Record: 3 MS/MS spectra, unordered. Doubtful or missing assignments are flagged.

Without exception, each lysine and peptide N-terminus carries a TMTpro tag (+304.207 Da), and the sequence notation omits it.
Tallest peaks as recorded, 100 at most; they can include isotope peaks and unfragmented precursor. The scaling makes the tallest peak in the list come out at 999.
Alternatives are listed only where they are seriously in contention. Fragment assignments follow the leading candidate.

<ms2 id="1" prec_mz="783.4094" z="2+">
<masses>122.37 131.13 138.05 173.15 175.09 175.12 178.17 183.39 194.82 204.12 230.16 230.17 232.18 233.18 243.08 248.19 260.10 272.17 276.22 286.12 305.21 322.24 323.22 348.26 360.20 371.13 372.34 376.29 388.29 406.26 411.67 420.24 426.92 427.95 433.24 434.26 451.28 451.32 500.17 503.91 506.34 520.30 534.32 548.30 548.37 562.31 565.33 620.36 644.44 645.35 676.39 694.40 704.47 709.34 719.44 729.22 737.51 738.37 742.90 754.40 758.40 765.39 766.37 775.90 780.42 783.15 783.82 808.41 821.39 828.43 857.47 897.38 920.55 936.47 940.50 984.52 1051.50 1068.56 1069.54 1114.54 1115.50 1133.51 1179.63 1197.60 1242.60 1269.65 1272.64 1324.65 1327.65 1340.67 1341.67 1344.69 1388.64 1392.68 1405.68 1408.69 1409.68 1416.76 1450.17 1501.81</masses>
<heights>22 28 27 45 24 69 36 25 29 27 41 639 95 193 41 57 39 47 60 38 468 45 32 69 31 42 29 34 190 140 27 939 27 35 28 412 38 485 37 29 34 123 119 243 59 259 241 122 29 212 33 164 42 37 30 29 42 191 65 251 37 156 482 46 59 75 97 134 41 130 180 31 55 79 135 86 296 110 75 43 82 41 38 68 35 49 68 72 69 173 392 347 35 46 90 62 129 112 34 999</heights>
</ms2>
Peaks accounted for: 451.32 y1 +K, 694.40 y3 +QD, 857.47 y4 +Y, 434.26 b1 +E, 562.31 b2 +Q, 1115.50 b6, 676.39 y3-18, 940.50 y5-64, 1068.56 y6-64, 1114.54 y6-18, 645.35 b3-64, 808.41 b4-64, 936.47 b5-64, 1051.50 b6-64, 406.26 a1, 534.32 a2, 305.21 whole tag
Rank 1: EQM[Oxidation]YQDK
Confidence: 65%

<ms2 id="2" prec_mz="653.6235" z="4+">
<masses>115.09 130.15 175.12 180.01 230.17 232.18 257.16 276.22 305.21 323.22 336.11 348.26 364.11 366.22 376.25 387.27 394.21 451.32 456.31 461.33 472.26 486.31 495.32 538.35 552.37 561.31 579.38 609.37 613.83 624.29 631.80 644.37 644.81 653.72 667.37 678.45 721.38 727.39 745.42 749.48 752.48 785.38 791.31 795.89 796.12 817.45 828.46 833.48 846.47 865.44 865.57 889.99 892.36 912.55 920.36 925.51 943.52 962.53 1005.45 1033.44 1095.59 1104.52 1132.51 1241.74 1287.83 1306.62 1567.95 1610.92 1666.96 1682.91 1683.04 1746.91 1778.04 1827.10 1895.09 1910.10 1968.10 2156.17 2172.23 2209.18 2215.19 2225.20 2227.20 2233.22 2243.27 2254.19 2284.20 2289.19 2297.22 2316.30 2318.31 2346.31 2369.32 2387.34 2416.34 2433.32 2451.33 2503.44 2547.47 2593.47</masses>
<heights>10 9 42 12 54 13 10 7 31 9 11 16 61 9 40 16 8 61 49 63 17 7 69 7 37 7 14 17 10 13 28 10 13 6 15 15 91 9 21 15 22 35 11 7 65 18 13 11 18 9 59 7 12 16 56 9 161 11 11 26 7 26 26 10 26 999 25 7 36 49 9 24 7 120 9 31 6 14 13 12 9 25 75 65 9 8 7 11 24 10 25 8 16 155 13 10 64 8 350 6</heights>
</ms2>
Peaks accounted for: 451.32 y1 +K, 552.37 y2 +T, 752.48 y4 +VT, 865.57 y5 +L, 1683.04 y9, 1827.10 y11 +GS, 376.25 b1 +A, 785.38 b4 +FM[Oxidation]D, 1746.91 b10, 2172.23 y14-64, 721.38 b4-64, 1682.91 b10-64, 865.44 b10-17^2, 348.26 a1, 495.32 a2, 305.21 whole tag
Rank 1: AFM[Oxidation]DGSNRKDLVTTK
Confidence: 80%

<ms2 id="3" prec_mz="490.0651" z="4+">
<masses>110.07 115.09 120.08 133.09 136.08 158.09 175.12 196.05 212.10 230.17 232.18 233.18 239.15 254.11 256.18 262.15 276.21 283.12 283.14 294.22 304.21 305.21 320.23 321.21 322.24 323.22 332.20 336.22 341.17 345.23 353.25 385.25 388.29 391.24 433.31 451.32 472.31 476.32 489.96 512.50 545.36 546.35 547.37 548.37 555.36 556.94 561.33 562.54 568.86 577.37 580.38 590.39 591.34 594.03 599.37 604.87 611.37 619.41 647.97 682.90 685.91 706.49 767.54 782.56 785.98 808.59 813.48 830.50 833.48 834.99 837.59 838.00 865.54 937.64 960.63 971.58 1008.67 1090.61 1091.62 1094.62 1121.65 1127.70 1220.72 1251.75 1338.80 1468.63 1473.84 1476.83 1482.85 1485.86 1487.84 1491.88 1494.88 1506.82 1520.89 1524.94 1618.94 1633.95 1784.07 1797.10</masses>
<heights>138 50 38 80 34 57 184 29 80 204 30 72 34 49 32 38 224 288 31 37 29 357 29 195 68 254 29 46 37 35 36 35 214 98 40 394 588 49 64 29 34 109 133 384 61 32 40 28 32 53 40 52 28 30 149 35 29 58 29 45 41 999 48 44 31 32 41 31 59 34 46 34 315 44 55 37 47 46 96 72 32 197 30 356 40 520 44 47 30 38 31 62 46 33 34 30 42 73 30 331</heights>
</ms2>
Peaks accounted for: 451.32 y1 +K, 304.21 y2^2 +R, 706.49 y3 +V, 1121.65 y7, 561.33 y7^2, 1220.72 y8 +V, 937.64 b3 +KVT, 1008.67 b4 +A, 568.86 b5^2 +Q, 1251.75 b6 +D, 433.31 y1-18, 590.39 y2-17, 345.23 y3-17^2, 808.59 a2, 305.21 whole tag
Rank 1: KVTAQDVRK
Confidence: 98%
Molecular formula: C68[13C]21H156N18[15N]6O23
Calculated monoisotopic mass: 1956.2302 Da
Mass error: +0.6 ppm
Bonds covered: 8 of 8

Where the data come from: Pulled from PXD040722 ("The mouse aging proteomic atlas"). Source organism: Mus musculus. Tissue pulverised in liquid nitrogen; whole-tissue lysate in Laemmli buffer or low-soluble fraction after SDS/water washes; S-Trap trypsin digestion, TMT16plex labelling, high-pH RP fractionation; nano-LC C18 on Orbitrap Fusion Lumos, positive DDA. Digest: trypsin. Data acquired on Orbitrap Fusion Lumos.